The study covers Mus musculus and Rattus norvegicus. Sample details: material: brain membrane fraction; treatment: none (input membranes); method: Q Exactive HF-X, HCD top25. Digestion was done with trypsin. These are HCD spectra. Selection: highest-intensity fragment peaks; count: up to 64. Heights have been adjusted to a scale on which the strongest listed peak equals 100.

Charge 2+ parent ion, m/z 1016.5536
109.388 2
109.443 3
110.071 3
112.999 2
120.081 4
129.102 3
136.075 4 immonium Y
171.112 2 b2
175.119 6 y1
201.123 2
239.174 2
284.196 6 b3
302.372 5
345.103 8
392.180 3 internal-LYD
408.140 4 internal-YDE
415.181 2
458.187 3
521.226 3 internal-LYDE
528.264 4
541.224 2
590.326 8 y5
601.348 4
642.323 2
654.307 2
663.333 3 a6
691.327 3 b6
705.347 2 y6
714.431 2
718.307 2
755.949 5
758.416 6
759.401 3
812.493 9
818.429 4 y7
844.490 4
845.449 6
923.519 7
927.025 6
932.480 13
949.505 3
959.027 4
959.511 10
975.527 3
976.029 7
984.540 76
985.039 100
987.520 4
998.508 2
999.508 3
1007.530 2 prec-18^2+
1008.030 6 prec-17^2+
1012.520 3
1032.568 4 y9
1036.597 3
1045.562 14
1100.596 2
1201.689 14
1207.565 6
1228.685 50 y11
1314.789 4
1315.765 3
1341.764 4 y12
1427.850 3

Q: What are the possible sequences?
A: GLLYDEIPVTLIDSVQTR
Posterior probability: 99%